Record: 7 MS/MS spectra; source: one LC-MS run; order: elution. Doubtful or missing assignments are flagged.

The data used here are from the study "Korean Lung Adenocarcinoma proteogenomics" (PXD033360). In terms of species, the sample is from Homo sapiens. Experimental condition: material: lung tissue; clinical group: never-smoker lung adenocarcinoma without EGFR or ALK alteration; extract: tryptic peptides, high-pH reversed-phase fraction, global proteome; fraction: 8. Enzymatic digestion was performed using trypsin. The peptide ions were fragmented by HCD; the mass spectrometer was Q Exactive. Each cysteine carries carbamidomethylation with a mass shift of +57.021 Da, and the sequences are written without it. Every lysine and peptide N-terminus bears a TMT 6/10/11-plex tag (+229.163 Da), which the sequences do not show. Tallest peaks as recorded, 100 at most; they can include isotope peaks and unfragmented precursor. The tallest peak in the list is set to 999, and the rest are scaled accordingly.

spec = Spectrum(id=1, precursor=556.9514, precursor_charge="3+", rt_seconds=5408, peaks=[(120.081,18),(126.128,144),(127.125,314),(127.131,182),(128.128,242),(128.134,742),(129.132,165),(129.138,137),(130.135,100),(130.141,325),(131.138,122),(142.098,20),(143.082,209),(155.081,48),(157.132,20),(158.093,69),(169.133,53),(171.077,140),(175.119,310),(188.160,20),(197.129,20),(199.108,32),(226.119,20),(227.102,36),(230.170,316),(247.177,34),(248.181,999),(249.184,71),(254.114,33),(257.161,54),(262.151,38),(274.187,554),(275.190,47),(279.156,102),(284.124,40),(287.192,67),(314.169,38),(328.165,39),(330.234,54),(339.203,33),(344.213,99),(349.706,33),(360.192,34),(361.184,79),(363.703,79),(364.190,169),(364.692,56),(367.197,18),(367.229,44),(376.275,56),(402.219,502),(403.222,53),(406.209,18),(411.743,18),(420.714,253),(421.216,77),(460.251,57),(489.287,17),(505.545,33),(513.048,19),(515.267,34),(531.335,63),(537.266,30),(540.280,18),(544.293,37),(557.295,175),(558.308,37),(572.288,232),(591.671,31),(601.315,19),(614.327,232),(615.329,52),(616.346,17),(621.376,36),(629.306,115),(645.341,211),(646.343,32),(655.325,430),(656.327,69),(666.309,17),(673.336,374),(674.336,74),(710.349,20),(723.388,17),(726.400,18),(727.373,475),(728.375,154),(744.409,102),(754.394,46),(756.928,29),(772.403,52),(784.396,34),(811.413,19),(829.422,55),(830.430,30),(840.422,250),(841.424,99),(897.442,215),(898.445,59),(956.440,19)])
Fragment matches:
175.12  y1 +R
361.18  y3 +GE
460.25  y4 +V
279.16  y5^2 +P
614.33  y6 +G
727.37  y7 +P[Oxidation]
364.19  y7^2
840.42  y8 +P[Oxidation]
420.71  y8^2
897.44  y9 +G
287.19  b1 +G
402.22  b2 +D
515.27  b3 +P[Oxidation]
572.29  b4 +G
673.34  b5 +T
772.40  b6 +V
829.42  b7 +G
158.09  y1-NH3
540.28  y5-NH3
710.35  y7-NH3
655.33  b5-H2O
754.39  b6-H2O
811.41  b7-H2O
544.29  a4
645.34  a5
744.41  a6
143.08  int(P[Oxidation]G-CO)
155.08  int(GP)
169.13  int(PV-CO)
171.08  int(P[Oxidation]G)
197.13  int(PV)
199.11  int(P[Oxidation]P[Oxidation]-CO)
227.10  int(P[Oxidation]P[Oxidation])
284.12  int(GP[Oxidation]P[Oxidation])
367.20  int(P[Oxidation]GPV)
537.27  int(P[Oxidation]P[Oxidation]GPVG)
230.17  cleaved tag
126.13  tag reporter
127.13  tag reporter
127.13  tag reporter
128.13  tag reporter
128.13  tag reporter
129.13  tag reporter
129.14  tag reporter
130.14  tag reporter
130.14  tag reporter
131.14  tag reporter
364.69  y7^2+i
403.22  b2+i
421.22  y8^2+i
615.33  y6+i
646.34  a5+i
656.33  b5-H2O+i
674.34  b5+i
728.38  y7+i
830.43  b7+i
841.42  y8+i
898.45  y9+i
Interpretation: GDP[Oxidation]GTVGP[Oxidation]P[Oxidation]GPVGER
Match confidence: 90%

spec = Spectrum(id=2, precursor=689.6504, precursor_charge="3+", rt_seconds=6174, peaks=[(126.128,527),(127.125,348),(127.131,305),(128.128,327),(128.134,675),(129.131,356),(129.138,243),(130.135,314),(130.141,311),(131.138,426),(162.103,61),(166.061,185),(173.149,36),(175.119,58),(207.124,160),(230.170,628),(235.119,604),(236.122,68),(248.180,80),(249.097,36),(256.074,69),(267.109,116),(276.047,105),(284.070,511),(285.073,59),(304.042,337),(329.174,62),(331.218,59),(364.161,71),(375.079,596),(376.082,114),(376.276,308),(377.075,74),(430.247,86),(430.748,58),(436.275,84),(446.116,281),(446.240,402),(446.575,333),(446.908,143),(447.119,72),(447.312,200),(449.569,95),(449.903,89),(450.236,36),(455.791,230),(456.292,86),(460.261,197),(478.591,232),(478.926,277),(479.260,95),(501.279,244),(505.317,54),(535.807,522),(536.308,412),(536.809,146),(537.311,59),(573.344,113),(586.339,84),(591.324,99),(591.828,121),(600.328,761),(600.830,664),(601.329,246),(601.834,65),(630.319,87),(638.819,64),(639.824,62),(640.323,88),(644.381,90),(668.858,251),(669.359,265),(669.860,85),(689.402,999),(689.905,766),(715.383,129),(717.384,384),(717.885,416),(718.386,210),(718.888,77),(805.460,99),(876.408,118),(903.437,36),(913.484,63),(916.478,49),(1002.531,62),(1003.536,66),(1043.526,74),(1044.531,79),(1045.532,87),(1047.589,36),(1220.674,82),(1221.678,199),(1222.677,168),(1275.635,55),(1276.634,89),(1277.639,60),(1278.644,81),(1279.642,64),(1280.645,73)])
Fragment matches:
175.12  y1 +R
501.28  y5
630.32  y6 +Q[Deamidated]
903.44  y8 +CL
876.41  b6
331.22  a1
230.17  cleaved tag
126.13  tag reporter
127.13  tag reporter
127.13  tag reporter
128.13  tag reporter
128.13  tag reporter
129.13  tag reporter
129.14  tag reporter
130.14  tag reporter
130.14  tag reporter
131.14  tag reporter
Interpretation: EQCTAGAGCCLQ[Deamidated]PATGR
Match confidence: 45%
Alternative assignments: none of these - 55%

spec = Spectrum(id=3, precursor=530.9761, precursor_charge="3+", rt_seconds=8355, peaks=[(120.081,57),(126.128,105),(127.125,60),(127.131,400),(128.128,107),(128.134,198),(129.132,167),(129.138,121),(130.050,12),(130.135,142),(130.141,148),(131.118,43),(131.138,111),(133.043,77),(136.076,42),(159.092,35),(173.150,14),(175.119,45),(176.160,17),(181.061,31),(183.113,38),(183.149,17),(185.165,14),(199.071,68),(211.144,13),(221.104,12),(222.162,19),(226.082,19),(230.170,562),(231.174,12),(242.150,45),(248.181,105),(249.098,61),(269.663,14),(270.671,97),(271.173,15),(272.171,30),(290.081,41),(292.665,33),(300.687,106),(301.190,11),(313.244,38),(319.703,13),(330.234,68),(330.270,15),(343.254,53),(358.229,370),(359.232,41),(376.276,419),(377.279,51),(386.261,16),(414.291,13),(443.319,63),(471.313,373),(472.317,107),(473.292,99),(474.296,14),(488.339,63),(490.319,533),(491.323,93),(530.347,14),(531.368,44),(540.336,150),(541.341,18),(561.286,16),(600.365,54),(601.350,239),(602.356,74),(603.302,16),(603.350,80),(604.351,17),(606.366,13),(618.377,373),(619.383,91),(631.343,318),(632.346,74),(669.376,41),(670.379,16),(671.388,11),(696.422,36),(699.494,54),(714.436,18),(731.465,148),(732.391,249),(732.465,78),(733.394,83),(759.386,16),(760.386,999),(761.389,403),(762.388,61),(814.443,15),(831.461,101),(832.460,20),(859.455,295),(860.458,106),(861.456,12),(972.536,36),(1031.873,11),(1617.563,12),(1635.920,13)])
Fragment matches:
376.28  y1 +K
490.32  y2 +N
618.38  y3 +Q
731.47  y4 +L
358.23  b1 +Q
471.31  b2 +L
631.34  b3 +C
760.39  b4 +E
859.46  b5 +V
972.54  b6 +L
473.29  y2-NH3
600.37  y3-H2O
601.35  y3-NH3
714.44  y4-NH3
330.23  a1
443.32  a2
603.35  a3
732.39  a4
831.46  a5
242.15  int(LQ)
290.08  int(CE)
133.04  immonium C(cam)
230.17  cleaved tag
126.13  tag reporter
127.13  tag reporter
127.13  tag reporter
128.13  tag reporter
128.13  tag reporter
129.13  tag reporter
129.14  tag reporter
130.14  tag reporter
130.14  tag reporter
131.14  tag reporter
231.17  cleaved tag+i
359.23  b1+i
377.28  y1+i
472.32  b2+i
474.30  y2-NH3+i
491.32  y2+i
602.36  y3-NH3+i
604.35  a3+i
619.38  y3+i
632.35  b3+i
732.47  y4+i
733.39  a4+i
761.39  b4+i
762.39  b4+2i
832.46  a5+i
860.46  b5+i
861.46  b5+2i
Interpretation: QLCEVLQNK at M+1
Match confidence: 99%

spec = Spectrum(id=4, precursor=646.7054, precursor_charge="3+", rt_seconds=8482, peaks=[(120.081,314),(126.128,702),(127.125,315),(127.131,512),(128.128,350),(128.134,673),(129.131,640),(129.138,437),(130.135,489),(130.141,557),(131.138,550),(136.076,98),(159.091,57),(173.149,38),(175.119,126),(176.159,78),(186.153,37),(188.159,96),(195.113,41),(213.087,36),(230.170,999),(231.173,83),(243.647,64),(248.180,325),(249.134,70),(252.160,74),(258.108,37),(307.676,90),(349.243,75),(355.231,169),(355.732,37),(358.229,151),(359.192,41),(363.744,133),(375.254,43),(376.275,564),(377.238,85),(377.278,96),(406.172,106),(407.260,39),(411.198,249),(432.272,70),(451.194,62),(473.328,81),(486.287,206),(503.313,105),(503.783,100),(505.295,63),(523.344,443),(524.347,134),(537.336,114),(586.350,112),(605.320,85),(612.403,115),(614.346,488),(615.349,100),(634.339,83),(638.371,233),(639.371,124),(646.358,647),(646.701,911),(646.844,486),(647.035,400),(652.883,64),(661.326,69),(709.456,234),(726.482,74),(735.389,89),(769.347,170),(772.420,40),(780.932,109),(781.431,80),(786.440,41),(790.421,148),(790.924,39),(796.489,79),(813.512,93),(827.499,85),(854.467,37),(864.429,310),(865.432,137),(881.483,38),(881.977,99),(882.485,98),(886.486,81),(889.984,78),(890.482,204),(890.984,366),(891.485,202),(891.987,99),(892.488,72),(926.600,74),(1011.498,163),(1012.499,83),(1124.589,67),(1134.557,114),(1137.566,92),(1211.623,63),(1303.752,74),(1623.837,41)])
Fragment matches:
376.28  y1 +K
726.48  y4 +PPR
363.74  y4^2
813.51  y5 +S
407.26  y5^2
926.60  y6 +L
537.34  y7^2 +F
1303.75  y9 +TE
780.93  y11^2 +QE
377.24  b1 +F
505.30  b2 +Q
634.34  b3 +E
735.39  b4 +T
864.43  b5 +E
1011.50  b6 +F
1124.59  b7 +L
1211.62  b8 +S
612.40  y3-NH3
709.46  y4-NH3
355.23  y4-NH3^2
796.49  y5-NH3
349.24  a1
120.08  immonium F
230.17  cleaved tag
126.13  tag reporter
127.13  tag reporter
127.13  tag reporter
128.13  tag reporter
128.13  tag reporter
129.13  tag reporter
129.14  tag reporter
130.14  tag reporter
130.14  tag reporter
131.14  tag reporter
231.17  cleaved tag+i
355.73  y4-NH3^2+i
377.28  y1+i
781.43  y11^2+i
865.43  b5+i
1012.50  b6+i
Interpretation: FQETEFLSPPRK at M+1
Match confidence: 99%

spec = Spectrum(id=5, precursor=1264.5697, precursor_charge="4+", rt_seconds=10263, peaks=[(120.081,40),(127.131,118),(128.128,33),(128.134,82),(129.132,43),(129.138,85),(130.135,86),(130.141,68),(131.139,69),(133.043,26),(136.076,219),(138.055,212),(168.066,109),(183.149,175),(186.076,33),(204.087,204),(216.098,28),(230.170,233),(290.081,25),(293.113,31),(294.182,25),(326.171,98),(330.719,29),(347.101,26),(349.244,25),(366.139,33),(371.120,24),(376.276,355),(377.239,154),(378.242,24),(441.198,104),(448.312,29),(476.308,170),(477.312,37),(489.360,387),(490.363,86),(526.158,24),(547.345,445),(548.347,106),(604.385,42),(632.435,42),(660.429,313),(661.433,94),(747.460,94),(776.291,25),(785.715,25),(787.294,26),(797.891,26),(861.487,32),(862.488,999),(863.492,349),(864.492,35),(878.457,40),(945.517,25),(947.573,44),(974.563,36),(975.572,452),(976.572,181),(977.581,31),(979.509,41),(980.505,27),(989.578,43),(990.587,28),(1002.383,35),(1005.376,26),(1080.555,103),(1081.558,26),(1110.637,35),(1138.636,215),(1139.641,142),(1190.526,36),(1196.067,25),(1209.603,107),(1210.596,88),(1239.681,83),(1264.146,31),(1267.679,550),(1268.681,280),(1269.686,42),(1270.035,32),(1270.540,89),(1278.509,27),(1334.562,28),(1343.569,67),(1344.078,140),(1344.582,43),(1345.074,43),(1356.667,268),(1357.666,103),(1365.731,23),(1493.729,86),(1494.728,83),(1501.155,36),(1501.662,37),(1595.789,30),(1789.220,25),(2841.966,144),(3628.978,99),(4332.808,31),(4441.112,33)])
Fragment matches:
376.28  y1 +K
489.36  y2 +I
604.39  y3 +D
878.46  y5 +CN
979.51  y6 +T
1080.56  y7 +T
1209.60  y8 +E
1356.67  y9 +F
1493.73  y10 +H
797.89  y11^2 +T
1343.57  y20^2
377.24  b1 +F
476.31  b2 +V
547.35  b3 +A
660.43  b4 +I
747.46  b5 +S
862.49  b6 +D
975.57  b7 +L
1138.64  b8 +Y
1267.68  b9 +E
294.18  y3-NH3^2
1334.56  y20-H2O^2
349.24  a1
448.31  a2
632.44  a4
947.57  a7
1110.64  a8
1239.68  a9
216.10  int(SQ)
290.08  int(CE)
293.11  int(YE)
326.17  int(PID)
347.10  int(GCE)
441.20  int(PIDD)
526.16  int(CSYD)
120.08  immonium F
133.04  immonium C(cam)
136.08  immonium Y
230.17  cleaved tag
127.13  tag reporter
128.13  tag reporter
128.13  tag reporter
129.13  tag reporter
129.14  tag reporter
130.14  tag reporter
130.14  tag reporter
131.14  tag reporter
378.24  b1+i
477.31  b2+i
490.36  y2+i
548.35  b3+i
661.43  b4+i
863.49  b6+i
864.49  b6+2i
976.57  b7+i
977.58  b7+2i
980.51  y6+i
1081.56  y7+i
1139.64  b8+i
1210.60  y8+i
1268.68  b9+i
1269.69  b9+2i
1344.08  y20^2+i
1344.58  y20^2+2i
1345.07  y20^2+3i
1357.67  y9+i
1494.73  y10+i
Interpretation: FVAISDLYEPIDDGCESQVFCSCSYDATTHFETTCNDIK at M+2
Match confidence: 65%
Alternative assignments: FVAISDLYEPIDDGCESQ[Deamidated]VFCSCSYDATTHFETTCNDIK at M+1 - 30%
The extra dalton could be deamidation or an isotope peak.

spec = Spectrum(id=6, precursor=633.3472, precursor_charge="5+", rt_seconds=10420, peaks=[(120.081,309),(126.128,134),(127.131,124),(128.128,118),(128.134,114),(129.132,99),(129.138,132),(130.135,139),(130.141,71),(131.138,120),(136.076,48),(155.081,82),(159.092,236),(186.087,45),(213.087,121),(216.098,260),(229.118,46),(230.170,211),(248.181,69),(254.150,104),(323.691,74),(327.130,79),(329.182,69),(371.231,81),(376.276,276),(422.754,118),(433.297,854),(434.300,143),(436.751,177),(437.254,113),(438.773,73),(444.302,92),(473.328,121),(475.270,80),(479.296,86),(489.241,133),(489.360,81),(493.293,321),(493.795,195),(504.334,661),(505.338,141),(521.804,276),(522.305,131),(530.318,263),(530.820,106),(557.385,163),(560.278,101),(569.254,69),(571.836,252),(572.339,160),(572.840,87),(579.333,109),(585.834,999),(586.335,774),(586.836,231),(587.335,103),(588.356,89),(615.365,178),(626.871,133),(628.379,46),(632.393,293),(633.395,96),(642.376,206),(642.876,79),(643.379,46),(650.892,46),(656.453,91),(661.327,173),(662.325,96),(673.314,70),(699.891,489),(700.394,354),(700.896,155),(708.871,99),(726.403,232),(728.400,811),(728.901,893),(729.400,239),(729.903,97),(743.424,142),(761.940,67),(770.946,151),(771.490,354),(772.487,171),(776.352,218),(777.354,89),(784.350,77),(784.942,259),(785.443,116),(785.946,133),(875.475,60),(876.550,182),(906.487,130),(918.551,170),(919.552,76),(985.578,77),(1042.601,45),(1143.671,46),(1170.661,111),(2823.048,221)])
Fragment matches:
376.28  y1 +K
433.30  y2 +G
504.33  y3 +A
875.48  y6 +DQQ
371.23  b4^2
436.75  b5^2 +M
985.58  b6 +I
493.29  b6^2
1042.60  b7 +G
521.80  b7^2
1170.66  b8 +Q
585.83  b8^2
642.38  b9^2 +I
699.89  b10^2 +D
728.40  b11^2 +G
784.94  b12^2 +L
615.37  y4-NH3
743.42  y5-NH3
186.09  int(GQ)
216.10  int(SQ)
229.12  int(ID)
329.18  int(ISQ)
230.17  cleaved tag
126.13  tag reporter
127.13  tag reporter
128.13  tag reporter
128.13  tag reporter
129.13  tag reporter
129.14  tag reporter
130.14  tag reporter
130.14  tag reporter
131.14  tag reporter
434.30  y2+i
437.25  b5^2+i
493.80  b6^2+i
505.34  y3+i
522.31  b7^2+i
586.34  b8^2+i
586.84  b8^2+2i
587.34  b8^2+3i
642.88  b9^2+i
643.38  b9^2+2i
700.39  b10^2+i
700.90  b10^2+2i
728.90  b11^2+i
729.40  b11^2+2i
729.90  b11^2+3i
785.44  b12^2+i
785.95  b12^2+2i
Interpretation: RVQQMIGQIDGLISQLEM[Oxidation]DQQAGK at M+2
Match confidence: 98%

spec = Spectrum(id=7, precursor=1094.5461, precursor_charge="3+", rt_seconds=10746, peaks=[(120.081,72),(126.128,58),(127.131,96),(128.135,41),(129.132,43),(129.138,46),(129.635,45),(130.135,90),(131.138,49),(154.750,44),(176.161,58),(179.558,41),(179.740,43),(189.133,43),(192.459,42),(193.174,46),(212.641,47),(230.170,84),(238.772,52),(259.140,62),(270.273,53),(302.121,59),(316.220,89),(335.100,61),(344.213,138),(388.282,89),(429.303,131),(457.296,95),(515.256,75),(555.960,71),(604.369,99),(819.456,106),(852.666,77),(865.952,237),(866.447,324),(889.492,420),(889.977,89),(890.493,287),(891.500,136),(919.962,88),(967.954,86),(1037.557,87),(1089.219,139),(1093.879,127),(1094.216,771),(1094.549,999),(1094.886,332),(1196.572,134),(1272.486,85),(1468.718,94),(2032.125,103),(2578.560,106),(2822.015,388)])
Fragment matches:
889.49  y8
865.95  y15^2
1468.72  y26^2
344.21  b1 +N
457.30  b2 +L
604.37  b3 +F
819.46  b5 +SQ
1037.56  b7 +AF
967.95  b15^2
316.22  a1
429.30  a2
1093.88  precursor^3
120.08  immonium F
230.17  cleaved tag
126.13  tag reporter
127.13  tag reporter
128.14  tag reporter
129.13  tag reporter
129.14  tag reporter
130.14  tag reporter
131.14  tag reporter
866.45  y15^2+i
890.49  y8+i
891.50  y8+2i
1094.22  precursor^3+i
1094.55  precursor^3+2i
1094.89  precursor^3+3i
Interpretation: NLFSQAFPENGDNRDVIEDTLGCLLGR at M+2
Match confidence: 65%
Alternative assignments: NLFSQAFPEN[Deamidated]GDNRDVIEDTLGCLLGR at M+1 - 20%; none of these - 15%
The extra dalton could be deamidation or an isotope peak.